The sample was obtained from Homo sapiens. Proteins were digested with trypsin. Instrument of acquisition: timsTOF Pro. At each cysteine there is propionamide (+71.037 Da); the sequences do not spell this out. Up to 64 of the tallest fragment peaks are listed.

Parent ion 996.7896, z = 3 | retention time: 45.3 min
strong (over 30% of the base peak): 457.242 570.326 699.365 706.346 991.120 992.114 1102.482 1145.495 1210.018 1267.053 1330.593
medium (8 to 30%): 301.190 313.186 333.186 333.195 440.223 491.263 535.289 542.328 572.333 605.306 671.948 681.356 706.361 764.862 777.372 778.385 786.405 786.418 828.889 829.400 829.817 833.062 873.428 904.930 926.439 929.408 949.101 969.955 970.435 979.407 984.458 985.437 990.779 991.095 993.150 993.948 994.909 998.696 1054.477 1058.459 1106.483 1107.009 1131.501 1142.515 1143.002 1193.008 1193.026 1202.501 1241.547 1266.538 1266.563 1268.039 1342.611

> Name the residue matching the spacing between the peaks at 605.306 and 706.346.
The gap comes to 101.040. The residue that fits is threonine (T), residue mass 101.048.

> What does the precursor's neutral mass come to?
2987.347 Da. Working: subtract the proton mass 1.00728 from the m/z, then multiply by 3.

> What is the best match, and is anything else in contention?
SGALQIESSEESDQGKYECVATNSAGTR [99%]

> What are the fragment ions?
313.186: int ALQ
333.186: y3
457.242: b5
491.263: y5
542.328: a6
570.326: b6
605.306: y6
681.356: b7-H2O
699.365: b7
706.346: y7
777.372: y8
786.405: b8
873.428: b9
929.408: y17²⁺
984.458: b10-H2O
985.437: b10-NH3
990.779: precursor-H2O³⁺
991.120: precursor-NH3³⁺
993.948: y18²⁺
1058.459: y19²⁺
1106.483: b20²⁺
1131.501: b11
1145.495: y21²⁺
1210.018: y22²⁺
1266.563: y23²⁺
1330.593: y24²⁺
1342.611: y12

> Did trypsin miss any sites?
The chain stayed uncut after K16, which makes 1.

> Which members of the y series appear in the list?
y3, y5, y6, y7, y8, y12, y17, y18, y19, y21, y22, y23 and y24.

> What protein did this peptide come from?
Receptor-type tyrosine-protein phosphatase F (PTPRF, P10586), residues 189 to 216.